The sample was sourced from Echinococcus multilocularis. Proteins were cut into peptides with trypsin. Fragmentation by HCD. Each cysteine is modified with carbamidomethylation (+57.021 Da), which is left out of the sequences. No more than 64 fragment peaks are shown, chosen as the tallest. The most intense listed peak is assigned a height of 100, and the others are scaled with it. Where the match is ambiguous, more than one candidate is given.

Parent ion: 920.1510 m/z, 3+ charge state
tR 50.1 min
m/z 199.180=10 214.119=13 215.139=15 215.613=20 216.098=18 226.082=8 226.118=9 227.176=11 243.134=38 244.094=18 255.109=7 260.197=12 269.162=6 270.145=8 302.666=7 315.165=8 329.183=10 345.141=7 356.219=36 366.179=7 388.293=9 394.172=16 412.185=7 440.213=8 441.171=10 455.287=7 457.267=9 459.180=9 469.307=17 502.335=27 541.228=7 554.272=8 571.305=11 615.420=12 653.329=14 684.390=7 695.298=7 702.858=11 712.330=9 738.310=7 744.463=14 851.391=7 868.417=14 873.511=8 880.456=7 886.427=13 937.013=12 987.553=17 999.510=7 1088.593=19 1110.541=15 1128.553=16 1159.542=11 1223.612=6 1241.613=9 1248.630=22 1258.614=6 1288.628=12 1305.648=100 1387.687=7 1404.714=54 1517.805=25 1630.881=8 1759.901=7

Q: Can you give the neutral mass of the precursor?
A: Multiplying (m/z − 1.00728) by 3 gives a neutral mass of 2757.431 Da.

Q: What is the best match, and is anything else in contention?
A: GVGTNENTIIEIIVGCTNEEINKLK, 99%

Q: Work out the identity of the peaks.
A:
  1305.65 y11+
  1404.71 y12+
  243.13 IE internal
  356.22 IIE internal
  502.34 y4+
  1517.81 y13+
  1248.63 y10+
  1088.59 y9+
  216.10 TN internal
  244.09 NE internal
  987.55 y8+
  1128.55 b11+
  1110.54 b11-H2O+
  215.14 TI internal
  744.46 y6+
  868.42 b9-H2O+
  653.33 y11++
  886.43 b9+
  214.12 b3+
  1288.63 y11-NH3+
  615.42 y5+
  260.20 y2+
  937.01 y16++
  702.86 y12++
  227.18 II internal
  199.18 II-CO internal
  329.18 NTI internal
  457.27 TIIE internal
  388.29 y3+
  1630.88 y14+
  873.51 y7+
  315.17 b4+
  226.08 NE-H2O internal
  345.14 TNE internal
  1387.69 y12-NH3+
  412.19 b5-NH3+
  999.51 b10+
  541.23 b6-NH3+
  880.46 y15++
  455.29 EIIV internal
  1223.61 b12-H2O+